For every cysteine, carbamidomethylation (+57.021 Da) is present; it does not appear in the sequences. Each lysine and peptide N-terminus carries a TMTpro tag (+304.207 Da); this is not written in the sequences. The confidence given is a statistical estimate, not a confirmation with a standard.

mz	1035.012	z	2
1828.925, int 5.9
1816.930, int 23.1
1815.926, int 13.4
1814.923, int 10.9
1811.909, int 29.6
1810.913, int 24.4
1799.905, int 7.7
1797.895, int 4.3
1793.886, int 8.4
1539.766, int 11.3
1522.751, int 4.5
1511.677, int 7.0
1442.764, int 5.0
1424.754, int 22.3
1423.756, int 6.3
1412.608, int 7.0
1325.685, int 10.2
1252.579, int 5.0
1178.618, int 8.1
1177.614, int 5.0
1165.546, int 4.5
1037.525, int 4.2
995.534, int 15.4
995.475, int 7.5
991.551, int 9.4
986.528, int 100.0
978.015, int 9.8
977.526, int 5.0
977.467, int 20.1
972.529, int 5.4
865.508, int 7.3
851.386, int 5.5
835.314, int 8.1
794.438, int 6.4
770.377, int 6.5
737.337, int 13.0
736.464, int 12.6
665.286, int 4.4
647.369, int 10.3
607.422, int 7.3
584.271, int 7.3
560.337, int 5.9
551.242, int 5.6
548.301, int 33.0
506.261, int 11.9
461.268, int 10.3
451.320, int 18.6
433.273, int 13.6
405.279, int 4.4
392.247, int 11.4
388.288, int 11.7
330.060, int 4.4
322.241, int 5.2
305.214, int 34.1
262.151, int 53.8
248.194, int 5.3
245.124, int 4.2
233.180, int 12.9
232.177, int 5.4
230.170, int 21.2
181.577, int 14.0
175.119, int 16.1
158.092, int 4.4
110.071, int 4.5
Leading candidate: QDVFGEGS[Phospho]EERK
ID confidence: 0.99
PTMs: phosphorylation on S8
Elemental formula: C73[13C]14H140N19[15N]4O32P
Monoisotopic mass: 2068.0123 Da
Matched intensity: 22%
Cleavages seen: 9 of 11
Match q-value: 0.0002
Neutral mass: 2068.009 Da
Marked peaks:
| m/z | ion |
|---|---|
| 305.214 | tag ion |
| 405.279 | a1 |
| 433.273 | b1 |
| 451.320 | y1 |
| 548.301 | b2 |
| 607.422 | y2 |
| 647.369 | b3 |
| 736.464 | y3 |
| 794.438 | b4 |
| 865.508 | y4 |
| 991.551 | y6-H3PO4 |
| 1037.525 | b7 |
| 1177.614 | y8-H3PO4 |
| 1423.756 | y10-H3PO4 |

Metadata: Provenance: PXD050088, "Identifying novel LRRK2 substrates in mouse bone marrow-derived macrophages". The sample derives from Mus musculus. Sample conditions: material: bone marrow-derived macrophages. Proteolysis was carried out with trypsin. Instrument: Orbitrap Eclipse; fragmentation: HCD.